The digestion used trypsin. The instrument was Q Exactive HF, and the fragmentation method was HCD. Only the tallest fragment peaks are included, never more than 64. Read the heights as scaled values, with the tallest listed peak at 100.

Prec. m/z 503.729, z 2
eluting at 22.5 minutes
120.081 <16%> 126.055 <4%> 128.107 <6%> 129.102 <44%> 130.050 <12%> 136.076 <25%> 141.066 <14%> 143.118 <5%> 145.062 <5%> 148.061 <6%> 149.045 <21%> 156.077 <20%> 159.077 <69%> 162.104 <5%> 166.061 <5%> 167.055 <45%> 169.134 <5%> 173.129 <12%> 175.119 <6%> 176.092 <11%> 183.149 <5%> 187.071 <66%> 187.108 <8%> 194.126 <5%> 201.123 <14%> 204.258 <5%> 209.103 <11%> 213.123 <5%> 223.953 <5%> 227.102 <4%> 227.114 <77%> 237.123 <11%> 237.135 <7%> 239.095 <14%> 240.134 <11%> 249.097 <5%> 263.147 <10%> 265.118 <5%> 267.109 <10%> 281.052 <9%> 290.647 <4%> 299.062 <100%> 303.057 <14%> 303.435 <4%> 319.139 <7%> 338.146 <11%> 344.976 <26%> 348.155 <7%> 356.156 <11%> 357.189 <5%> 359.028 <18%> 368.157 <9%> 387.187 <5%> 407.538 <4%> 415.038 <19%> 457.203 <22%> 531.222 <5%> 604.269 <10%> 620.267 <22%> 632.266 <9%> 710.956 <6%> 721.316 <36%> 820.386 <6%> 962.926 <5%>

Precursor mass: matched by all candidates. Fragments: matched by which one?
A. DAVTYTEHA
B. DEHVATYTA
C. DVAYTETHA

A: DAVTYTEHA.

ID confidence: 0.99
Assigned peaks:
ion	m/z
y(2)	227.114
y(3)	356.156
y(4)	457.203
y(5)	620.267
y(6)	721.316
y(7)	820.386
b(2)	187.071
b(4)	387.187
y(2)-H2O	209.103
y(3)-H2O	338.146
a(2)	159.077
internal TEH	368.157
internal YTEH	531.222
Imm-Y	136.076